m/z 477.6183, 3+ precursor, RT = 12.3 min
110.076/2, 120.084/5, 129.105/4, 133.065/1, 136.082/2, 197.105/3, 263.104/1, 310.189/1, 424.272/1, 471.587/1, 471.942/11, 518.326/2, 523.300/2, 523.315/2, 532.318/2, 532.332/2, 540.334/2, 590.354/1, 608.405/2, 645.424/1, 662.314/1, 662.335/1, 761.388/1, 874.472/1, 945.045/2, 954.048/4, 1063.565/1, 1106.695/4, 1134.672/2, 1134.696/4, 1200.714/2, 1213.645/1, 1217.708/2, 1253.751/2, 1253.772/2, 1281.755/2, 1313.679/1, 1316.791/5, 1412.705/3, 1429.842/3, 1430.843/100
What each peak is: y1+ +N = 133.065, y11+ = 1217.708, b5+ = 540.334, y2-NH3+ = 263.104, y6-NH3+ = 662.335, y7-NH3+ = 761.388, y8-NH3+ = 874.472, y11-NH3+ = 1200.714, b2-NH3+ = 197.105, b3-NH3+ = 310.189, b5-NH3+ = 523.315, b10-NH3++ = 532.332, b11-NH3+ = 1134.696, b12-NH3+ = 1281.755, prec-NH3+++ = 471.942, prec+ = 1430.843
Best candidate: GRIGRLVTRAAFN - 90%
Mods: none
Monoisotopic mass: 1429.8266 Da
Precursor error: +4.5 ppm
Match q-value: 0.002
Taxon: Homo sapiens

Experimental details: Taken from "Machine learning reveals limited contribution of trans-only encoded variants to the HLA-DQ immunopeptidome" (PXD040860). The material is from Homo sapiens. Experimental condition: run type: fraction series; strain: IHW09100; material: HLA-homozygous B lymphoblastoid cells; medium: RPMI with 15% fetal bovine serum and sodium pyruvate; extract: HLA-DQ-bound peptides (SPVL3 antibody affinity eluate); fraction: RP-HPLC fraction 20. Sample preparation did not include digestion with a protease. Acquisition was done on TripleTOF 5600.